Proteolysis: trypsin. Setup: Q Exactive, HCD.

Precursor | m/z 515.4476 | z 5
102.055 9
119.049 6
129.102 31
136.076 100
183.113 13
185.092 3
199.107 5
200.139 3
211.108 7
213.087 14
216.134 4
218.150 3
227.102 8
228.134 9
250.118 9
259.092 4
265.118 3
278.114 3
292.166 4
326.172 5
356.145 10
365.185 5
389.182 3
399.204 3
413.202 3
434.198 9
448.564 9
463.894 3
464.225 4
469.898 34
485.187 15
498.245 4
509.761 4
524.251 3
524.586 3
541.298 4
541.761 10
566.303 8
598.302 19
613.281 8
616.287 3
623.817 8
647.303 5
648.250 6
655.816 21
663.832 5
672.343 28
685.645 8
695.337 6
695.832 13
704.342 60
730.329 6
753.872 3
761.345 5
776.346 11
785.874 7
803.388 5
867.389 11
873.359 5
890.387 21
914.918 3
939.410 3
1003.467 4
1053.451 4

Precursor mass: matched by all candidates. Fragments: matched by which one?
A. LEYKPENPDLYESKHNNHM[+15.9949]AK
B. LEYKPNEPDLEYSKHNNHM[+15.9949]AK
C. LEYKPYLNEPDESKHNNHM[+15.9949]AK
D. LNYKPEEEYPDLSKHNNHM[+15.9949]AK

Choose D, LNYKPEEEYPDLSKHNNHM[+15.9949]AK.

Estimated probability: 99%
Peak assignments: E immonium 102.055; y1-H2O 129.102; Y immonium 136.076; int. PD-CO 185.092; int. PE-CO 199.107; a2 200.139; b2-NH3 211.108; int. PD 213.087; int. SK 216.134; y2 218.150; int. PE 227.102; b2 228.134; int. NY-CO 250.118; int. EE 259.092; int. NY 278.114; int. YK 292.166; int. PDL 326.172; int. PEE 356.145; y3 365.185; y10 3+ 399.204; int. PDLS 413.202; y7 2+ 434.198; y12 3+ 469.898; int. PEEE 485.187; y8 2+ 498.245; y9-CH4SO 2+ 509.761; y13 3+ 524.251; y13 3+ isotope 524.586; int. PDLSK 541.298; y9 2+ 541.761; y10-CH4SO 2+ 566.303; y10 2+ 598.302; y5 616.287; y11-CH4SO 2+ 623.817; y11-NH3 2+ 647.303; int. PEEEY 648.250; y11 2+ 655.816; y12-CH4SO 2+ 672.343; y17 3+ 685.645; y12-H2O 2+ 695.337; y12-NH3 2+ 695.832; y12 2+ 704.342; y6 730.329; y13-CH4SO 2+ 753.872; y13 2+ 785.874; y7-CH4SO 803.388; y7 867.389; y15 2+ 914.918; b8 1003.467